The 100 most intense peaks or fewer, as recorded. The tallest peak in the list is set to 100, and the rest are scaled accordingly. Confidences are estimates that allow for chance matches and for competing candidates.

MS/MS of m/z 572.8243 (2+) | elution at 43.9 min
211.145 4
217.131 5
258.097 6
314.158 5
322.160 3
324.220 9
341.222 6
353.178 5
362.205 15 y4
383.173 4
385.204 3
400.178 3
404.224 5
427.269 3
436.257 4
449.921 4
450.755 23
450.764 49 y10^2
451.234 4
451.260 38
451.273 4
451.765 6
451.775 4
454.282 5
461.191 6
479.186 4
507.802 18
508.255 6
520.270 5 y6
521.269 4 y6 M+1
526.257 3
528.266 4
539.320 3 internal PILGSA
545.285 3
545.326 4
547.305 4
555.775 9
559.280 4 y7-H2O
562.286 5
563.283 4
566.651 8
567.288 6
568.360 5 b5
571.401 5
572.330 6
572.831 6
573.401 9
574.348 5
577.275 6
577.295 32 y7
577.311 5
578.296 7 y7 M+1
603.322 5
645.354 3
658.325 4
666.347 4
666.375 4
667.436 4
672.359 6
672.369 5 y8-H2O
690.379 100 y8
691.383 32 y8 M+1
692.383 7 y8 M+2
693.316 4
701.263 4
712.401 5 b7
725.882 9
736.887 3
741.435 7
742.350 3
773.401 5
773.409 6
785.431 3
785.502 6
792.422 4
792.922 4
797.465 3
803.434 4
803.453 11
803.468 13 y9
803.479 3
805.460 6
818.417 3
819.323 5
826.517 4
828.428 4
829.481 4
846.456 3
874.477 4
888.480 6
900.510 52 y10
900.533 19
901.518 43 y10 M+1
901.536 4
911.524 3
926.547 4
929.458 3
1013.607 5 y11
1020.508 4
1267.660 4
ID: MLPILGSAGTGK, confident
Calculated monoisotopic mass: 1143.6322 Da
Precursor error: +1.6 ppm
Share of listed intensity explained: 45%
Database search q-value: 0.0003
Taxon: Candidatus Lokiarchaeum
Residues the ladder does not order: G9-K12

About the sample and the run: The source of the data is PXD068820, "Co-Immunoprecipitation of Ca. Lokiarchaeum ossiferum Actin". The sample was obtained from Candidatus Lokiarchaeum ossiferum. Sample details: material: formaldehyde-crosslinked cell lysate; treatment: anti-Lokiactin antibody pull-down; extract: immunoprecipitation, on-bead digest. Digestion enzyme: trypsin. Acquisition was done on timsTOF HT.